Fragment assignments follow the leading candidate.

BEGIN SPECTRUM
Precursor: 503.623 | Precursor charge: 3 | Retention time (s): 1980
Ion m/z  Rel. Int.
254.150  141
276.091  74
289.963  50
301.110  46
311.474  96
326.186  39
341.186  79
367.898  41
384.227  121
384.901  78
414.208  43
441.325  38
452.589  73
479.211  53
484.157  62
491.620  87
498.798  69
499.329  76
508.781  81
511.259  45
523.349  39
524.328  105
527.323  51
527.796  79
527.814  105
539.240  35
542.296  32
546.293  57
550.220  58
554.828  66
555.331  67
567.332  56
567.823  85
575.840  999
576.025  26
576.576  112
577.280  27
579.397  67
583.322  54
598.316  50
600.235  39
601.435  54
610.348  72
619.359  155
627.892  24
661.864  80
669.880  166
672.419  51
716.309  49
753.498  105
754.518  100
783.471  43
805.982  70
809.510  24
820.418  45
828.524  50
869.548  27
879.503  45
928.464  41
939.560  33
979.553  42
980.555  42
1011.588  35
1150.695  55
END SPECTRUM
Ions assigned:
753.50,y6
939.56,y8
498.80,y9++
575.84,y11++
619.36,y12++
669.88,y13++
523.35,y4-H2O
524.33,y4-NH3
979.55,y9-NH3
567.33,y11-NH3++
610.35,y12-H2O++
254.15,b3-H2O
341.19,b4-H2O
980.56,y9-NH3 isotope
Peptide candidates:
1) GLTSPGGADLVPLRR	high
Molecular formula: C65H113N21O20; Calculated monoisotopic mass: 1507.8471 Da; Share of listed intensity explained: 42%; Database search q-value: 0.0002

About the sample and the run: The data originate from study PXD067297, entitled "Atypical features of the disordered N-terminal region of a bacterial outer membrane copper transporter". This one is from Caulobacter vibrioides NA1000. Sample details: strain: NA1000; medium: PYE. Protein digestion was performed with trypsin. MS/MS acquired on timsTOF Pro.